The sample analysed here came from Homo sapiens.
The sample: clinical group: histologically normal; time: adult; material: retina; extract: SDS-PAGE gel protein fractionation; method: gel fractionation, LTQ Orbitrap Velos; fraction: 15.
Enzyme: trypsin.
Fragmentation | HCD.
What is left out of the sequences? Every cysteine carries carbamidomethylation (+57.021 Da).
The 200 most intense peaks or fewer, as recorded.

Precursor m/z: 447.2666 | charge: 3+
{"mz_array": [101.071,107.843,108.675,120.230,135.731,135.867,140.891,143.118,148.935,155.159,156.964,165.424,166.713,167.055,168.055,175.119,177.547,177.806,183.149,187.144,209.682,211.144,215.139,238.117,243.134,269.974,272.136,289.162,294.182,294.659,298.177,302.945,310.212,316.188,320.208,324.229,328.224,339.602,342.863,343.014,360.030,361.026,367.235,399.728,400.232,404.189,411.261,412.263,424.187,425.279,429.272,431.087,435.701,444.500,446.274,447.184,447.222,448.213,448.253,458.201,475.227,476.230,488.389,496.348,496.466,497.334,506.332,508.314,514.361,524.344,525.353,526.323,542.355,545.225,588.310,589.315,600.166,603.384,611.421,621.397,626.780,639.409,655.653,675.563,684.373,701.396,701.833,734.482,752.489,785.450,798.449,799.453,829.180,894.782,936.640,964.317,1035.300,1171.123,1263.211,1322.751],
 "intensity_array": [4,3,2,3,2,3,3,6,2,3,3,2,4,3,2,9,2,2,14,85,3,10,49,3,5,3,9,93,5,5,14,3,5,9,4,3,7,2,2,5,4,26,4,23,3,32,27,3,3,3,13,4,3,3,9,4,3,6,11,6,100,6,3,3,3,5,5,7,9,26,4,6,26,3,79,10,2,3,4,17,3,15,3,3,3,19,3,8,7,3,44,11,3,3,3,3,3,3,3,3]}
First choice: TLTLLPLLAN(deam)NR 0.99
Modifications: deamidation on N10 | Chemical formula: C60H106N16O18 | Explained intensity: 77% | Backbone bonds with an ion: 10 of 11 | From protein: S-arrestin (SAG, P10523) | Residues: 281-292
Ions assigned: 175.119 (y1); 289.162 (y2); 404.189 (y3); 475.227 (y4); 238.117 (y4^2+); 588.310 (y5); 294.659 (y5^2+); 701.396 (y6); 798.449 (y7); 399.728 (y7^2+); 215.139 (b2); 316.188 (b3); 429.272 (b4); 542.355 (b5); 639.409 (b6); 752.489 (b7); 272.136 (y2-NH3); 458.201 (y4-NH3); 684.373 (y6-NH3); 298.177 (b3-H2O); 411.261 (b4-H2O); 524.344 (b5-H2O); 621.397 (b6-H2O); 734.482 (b7-H2O); 187.144 (a2); 514.361 (a5); 183.149 (int LP-CO); 211.144 (int LP); 310.212 (int LTL-H2O); 324.229 (int LLP); 328.224 (int LTL); 425.279 (int TLLP); 400.232 (y7^2+ isotope); 412.263 (b4-H2O isotope); 476.230 (y4 isotope); 525.353 (b5-H2O isotope); 589.315 (y5 isotope); 799.453 (y7 isotope)